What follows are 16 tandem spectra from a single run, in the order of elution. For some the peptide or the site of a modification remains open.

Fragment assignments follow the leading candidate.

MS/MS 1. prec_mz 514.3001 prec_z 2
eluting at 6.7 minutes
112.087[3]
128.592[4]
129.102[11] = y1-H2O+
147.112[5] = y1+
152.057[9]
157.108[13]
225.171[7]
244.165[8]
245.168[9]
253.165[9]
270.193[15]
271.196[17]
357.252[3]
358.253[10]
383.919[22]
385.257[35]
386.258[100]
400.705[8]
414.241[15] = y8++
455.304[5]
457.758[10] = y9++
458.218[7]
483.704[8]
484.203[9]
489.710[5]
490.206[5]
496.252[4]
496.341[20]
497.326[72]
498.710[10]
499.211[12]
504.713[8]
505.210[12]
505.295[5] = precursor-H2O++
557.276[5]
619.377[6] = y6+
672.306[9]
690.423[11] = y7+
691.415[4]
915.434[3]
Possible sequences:
#1 ISHAISSGKK: 0.90
PTMs: none
Formula: C44H78N14O14
Backbone bonds with an ion: 5 of 9
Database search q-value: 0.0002
Precursor neutral mass: 1026.586 Da

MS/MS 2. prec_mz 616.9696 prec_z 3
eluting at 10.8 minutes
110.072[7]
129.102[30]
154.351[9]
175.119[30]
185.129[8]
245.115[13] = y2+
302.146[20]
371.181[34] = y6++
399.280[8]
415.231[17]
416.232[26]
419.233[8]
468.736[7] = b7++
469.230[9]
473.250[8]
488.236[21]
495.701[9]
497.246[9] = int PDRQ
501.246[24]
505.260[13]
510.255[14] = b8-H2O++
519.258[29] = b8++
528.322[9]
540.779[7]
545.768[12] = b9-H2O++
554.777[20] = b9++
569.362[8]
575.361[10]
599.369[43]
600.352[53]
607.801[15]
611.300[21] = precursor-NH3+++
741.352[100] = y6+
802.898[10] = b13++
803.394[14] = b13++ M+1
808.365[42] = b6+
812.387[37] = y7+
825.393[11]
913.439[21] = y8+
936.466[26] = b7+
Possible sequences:
#1 LMREYDKTAPDRQPE: 0.90
PTMs: none
Formula: C78H125N23O27S
Backbone bonds with an ion: 5 of 14
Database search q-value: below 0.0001
Precursor neutral mass: 1847.887 Da

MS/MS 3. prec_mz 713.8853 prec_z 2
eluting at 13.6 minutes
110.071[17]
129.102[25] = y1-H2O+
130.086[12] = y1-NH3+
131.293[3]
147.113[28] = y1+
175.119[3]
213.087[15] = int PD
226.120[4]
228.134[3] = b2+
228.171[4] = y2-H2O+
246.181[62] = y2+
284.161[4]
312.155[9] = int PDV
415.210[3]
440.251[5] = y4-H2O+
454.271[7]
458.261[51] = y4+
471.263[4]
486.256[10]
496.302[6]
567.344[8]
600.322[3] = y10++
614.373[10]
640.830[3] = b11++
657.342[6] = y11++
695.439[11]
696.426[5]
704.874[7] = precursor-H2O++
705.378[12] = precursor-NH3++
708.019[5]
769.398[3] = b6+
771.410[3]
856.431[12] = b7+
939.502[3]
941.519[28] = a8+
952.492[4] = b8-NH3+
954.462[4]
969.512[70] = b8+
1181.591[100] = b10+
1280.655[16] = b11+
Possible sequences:
#1 LNQQRESIPDVK: 0.99
PTMs: none
Formula: C60H103N19O21
Backbone bonds with an ion: 7 of 11
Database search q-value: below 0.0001
Precursor neutral mass: 1425.756 Da

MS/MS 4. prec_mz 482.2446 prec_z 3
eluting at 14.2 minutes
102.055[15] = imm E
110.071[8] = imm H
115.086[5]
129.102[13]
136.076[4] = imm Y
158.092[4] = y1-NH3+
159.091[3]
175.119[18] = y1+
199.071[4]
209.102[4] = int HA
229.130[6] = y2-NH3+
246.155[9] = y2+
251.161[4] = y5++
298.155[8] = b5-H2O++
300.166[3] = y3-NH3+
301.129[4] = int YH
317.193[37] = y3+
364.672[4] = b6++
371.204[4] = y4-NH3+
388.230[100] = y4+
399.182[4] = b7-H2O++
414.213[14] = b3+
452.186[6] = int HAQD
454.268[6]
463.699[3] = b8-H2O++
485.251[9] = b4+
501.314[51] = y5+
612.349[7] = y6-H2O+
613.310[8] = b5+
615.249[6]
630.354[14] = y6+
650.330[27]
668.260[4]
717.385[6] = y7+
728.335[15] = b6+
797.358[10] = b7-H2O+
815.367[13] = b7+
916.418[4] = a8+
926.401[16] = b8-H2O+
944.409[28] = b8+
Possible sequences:
#1 LYHAQDSELAAAR: 0.99
PTMs: none
Formula: C62H97N19O21
Backbone bonds with an ion: 10 of 12
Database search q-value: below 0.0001
Precursor neutral mass: 1443.712 Da

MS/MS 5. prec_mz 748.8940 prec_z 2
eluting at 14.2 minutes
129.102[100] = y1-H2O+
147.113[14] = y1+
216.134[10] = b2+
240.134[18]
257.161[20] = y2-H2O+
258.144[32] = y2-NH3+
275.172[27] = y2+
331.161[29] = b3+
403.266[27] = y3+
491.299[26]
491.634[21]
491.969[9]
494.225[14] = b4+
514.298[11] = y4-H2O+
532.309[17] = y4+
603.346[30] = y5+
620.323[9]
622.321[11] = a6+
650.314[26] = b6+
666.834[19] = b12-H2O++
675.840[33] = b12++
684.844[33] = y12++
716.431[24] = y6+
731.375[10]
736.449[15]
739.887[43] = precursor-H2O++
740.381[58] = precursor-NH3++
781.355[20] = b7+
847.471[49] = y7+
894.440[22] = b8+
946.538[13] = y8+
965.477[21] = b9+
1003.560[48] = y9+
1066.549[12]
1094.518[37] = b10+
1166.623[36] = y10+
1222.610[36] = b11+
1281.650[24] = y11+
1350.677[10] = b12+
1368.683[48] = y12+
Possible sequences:
#1 KSDYGVMLAEKQK: 0.99
PTMs: none
Formula: C65H109N17O21S
Backbone bonds with an ion: 12 of 12
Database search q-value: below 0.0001
Precursor neutral mass: 1495.773 Da

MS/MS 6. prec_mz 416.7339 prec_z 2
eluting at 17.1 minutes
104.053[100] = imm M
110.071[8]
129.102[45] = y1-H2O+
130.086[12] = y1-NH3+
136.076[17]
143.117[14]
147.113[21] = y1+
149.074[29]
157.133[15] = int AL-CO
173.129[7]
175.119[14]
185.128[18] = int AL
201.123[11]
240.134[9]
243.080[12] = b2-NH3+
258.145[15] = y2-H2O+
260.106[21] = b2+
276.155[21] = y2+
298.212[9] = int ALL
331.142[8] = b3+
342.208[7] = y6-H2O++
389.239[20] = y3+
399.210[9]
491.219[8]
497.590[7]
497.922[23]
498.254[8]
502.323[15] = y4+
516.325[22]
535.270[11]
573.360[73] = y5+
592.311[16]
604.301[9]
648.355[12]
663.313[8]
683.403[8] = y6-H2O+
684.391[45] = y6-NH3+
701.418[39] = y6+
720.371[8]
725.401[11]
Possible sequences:
#1 MQALLEK: 0.99
PTMs: none
Formula: C36H65N9O11S
Backbone bonds with an ion: 6 of 6
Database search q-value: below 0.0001
Precursor neutral mass: 831.453 Da

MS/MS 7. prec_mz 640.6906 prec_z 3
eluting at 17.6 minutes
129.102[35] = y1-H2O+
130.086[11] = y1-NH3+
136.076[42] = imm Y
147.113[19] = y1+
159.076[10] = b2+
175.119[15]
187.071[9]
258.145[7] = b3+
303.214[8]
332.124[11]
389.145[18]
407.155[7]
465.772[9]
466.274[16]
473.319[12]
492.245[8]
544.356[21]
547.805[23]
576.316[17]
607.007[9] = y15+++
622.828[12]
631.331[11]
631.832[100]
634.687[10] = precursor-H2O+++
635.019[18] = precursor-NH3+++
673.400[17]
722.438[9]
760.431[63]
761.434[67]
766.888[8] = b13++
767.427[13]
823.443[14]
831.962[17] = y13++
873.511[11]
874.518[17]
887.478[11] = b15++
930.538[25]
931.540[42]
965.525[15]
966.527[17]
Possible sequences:
#1 TGVENKDNIYRLELKK: 0.90
PTMs: none
Formula: C84H142N24O27
Backbone bonds with an ion: 5 of 15
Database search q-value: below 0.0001
Precursor neutral mass: 1919.050 Da

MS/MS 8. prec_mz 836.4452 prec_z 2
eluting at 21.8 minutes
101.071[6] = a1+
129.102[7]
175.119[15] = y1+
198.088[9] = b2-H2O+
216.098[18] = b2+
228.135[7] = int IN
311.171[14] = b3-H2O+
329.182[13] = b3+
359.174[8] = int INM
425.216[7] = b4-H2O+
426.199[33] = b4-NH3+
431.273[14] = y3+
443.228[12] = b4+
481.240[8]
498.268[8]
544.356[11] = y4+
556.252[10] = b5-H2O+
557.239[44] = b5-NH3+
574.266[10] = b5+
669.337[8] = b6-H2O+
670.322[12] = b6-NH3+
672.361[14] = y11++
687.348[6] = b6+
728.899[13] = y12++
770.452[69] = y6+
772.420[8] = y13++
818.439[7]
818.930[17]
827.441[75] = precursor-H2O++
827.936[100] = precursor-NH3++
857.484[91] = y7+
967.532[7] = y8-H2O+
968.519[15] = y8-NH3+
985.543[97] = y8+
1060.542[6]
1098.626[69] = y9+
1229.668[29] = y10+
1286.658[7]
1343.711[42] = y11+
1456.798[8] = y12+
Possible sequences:
#1 QSINMLQSPEIQKR: 0.99
PTMs: none
Formula: C70H122N22O23S
Backbone bonds with an ion: 11 of 13
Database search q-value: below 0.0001
Precursor neutral mass: 1670.876 Da

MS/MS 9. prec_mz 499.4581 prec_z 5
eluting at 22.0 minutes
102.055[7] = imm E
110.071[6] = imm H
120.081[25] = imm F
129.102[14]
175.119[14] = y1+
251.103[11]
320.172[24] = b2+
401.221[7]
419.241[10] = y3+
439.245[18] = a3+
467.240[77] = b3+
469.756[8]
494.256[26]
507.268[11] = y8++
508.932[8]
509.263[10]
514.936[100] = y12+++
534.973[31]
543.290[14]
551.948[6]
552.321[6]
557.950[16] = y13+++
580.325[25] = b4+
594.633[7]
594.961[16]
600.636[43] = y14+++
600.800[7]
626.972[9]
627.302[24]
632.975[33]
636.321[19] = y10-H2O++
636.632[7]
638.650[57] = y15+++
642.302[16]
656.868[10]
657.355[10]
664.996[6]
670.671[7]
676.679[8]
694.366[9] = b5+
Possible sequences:
#1 RYFLNQEPRFEAERHTPFR: 0.99
PTMs: none
Formula: C113H165N35O30
Backbone bonds with an ion: 9 of 18
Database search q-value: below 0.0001
Precursor neutral mass: 2492.254 Da

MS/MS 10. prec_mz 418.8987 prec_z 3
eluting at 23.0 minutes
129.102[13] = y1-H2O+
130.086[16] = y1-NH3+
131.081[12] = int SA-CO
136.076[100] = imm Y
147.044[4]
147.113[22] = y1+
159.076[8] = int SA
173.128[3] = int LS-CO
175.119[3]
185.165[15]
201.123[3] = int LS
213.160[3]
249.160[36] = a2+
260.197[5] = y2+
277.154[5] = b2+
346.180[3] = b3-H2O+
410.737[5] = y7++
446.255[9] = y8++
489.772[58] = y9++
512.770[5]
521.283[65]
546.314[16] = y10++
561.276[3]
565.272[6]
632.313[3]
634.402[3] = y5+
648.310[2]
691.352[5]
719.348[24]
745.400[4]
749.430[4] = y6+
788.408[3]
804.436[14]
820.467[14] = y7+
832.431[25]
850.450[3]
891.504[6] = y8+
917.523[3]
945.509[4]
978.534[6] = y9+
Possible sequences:
#1 YLSAADRFAIK: 0.99
PTMs: none
Formula: C58H91N15O16
Backbone bonds with an ion: 8 of 10
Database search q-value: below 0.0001
Precursor neutral mass: 1253.674 Da

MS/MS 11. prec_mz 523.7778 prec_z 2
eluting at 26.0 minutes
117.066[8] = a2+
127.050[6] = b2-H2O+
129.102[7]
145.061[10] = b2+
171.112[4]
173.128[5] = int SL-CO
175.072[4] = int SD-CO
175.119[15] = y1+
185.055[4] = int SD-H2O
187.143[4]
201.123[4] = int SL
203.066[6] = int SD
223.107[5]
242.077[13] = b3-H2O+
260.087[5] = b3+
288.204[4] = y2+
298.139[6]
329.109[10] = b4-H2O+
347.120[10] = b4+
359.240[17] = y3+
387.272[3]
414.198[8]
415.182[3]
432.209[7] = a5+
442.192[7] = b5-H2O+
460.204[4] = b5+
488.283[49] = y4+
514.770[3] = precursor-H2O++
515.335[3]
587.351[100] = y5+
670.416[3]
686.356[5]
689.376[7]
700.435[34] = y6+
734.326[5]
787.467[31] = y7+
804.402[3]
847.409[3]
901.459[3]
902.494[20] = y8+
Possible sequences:
#1 GSDSLVEALR: 0.99
PTMs: none
Formula: C43H75N13O17
Backbone bonds with an ion: 8 of 9
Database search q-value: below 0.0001
Precursor neutral mass: 1045.541 Da

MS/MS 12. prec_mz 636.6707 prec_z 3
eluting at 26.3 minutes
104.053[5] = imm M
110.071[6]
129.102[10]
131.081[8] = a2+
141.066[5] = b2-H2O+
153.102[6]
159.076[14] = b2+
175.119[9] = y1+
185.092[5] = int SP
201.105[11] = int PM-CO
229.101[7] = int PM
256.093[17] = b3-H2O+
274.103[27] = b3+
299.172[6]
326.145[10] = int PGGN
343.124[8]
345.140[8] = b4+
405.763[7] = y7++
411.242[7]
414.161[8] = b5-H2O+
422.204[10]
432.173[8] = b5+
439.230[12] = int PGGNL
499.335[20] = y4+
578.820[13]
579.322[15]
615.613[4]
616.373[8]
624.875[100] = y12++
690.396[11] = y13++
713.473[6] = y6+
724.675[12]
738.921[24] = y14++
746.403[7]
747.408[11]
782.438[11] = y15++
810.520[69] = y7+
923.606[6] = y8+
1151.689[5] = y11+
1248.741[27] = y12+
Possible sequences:
#1 ASDASPMPGGNLPTLPVKR: 0.99
PTMs: none
Formula: C82H138N24O26S
Backbone bonds with an ion: 12 of 18
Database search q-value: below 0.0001
Precursor neutral mass: 1906.990 Da

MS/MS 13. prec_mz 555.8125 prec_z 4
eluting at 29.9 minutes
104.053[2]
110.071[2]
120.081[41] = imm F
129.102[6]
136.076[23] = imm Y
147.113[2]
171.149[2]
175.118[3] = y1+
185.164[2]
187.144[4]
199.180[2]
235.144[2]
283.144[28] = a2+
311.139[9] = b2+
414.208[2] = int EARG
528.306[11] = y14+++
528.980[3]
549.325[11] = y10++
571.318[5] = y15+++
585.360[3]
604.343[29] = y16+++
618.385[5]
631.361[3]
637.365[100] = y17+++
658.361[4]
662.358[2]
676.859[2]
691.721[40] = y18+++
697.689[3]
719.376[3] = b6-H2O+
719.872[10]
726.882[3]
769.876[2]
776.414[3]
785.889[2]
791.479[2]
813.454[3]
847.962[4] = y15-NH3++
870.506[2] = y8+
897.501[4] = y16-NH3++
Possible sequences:
#1 FYVVEVRTEARGPEVILSR: 0.90
PTMs: none
Formula: C100H162N28O29
Backbone bonds with an ion: 8 of 18
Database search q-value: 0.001
Precursor neutral mass: 2219.221 Da

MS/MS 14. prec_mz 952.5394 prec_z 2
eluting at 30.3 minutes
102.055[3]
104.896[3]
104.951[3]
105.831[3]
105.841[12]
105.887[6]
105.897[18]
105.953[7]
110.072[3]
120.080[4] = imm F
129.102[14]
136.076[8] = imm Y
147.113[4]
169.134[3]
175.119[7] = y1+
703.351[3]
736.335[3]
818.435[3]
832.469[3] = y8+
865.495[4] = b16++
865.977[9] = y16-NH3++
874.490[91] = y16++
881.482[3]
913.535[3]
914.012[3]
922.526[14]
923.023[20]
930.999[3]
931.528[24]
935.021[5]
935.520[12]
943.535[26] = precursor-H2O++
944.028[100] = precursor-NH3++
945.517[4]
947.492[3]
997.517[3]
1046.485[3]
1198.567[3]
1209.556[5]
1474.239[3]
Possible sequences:
#1 RIGYPVMVRPSFVLGGR: 0.60
Precursor neutral mass: 1903.064 Da

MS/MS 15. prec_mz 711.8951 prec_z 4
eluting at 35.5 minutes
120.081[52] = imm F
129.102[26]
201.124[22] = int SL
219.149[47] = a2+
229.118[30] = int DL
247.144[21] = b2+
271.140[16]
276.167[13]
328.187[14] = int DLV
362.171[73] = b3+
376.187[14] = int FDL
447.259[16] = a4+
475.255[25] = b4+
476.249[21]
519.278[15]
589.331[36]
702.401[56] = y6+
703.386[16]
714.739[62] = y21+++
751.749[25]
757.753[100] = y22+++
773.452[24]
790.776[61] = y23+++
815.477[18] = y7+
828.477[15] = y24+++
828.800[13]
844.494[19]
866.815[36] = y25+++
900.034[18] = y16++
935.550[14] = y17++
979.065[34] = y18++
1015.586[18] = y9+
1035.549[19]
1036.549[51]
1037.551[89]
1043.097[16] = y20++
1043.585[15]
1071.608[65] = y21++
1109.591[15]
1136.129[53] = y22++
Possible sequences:
#1 VFDLVEGGASAASLREKVSLLAEKAQR: 0.90
PTMs: none
Formula: C124H210N36O40
Backbone bonds with an ion: 12 of 26
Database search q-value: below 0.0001
Precursor neutral mass: 2843.551 Da
Likely interfering peptide: GIDGFTGANDGASGAAAILETAR/3 at m/z 712.35, with y4+ 476.249, y5+ 589.331, y7+ 773.452, y8+ 844.494

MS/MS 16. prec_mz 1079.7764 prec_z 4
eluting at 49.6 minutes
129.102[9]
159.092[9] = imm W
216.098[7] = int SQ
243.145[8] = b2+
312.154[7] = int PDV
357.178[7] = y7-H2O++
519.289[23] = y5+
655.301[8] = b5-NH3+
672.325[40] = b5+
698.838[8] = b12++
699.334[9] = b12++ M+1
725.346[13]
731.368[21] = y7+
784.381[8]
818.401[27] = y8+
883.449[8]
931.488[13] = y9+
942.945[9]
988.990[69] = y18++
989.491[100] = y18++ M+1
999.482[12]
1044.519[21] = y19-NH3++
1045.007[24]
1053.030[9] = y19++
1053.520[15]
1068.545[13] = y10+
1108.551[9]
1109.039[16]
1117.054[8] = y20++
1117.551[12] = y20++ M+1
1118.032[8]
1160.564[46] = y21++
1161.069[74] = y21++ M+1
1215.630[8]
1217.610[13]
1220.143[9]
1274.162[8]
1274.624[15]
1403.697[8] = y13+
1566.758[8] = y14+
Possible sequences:
#1 NKWGWPVNGEIDMLENISQQPDVVYSTFHLSPDGVSTR: 0.90
PTMs: none
Formula: C192H287N51O61S
Backbone bonds with an ion: 14 of 37
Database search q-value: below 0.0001
Precursor neutral mass: 4315.076 Da

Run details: The sample derives from Akkermansia muciniphila ATCC BAA-835. Sample conditions: strain: MucT (ATCC BAA-835); material: cells; medium: basal medium; treatment: vehicle control; time: 21 h. The digest was prepared with trypsin. MS/MS on Orbitrap Exploris 480, fragmentation by HCD.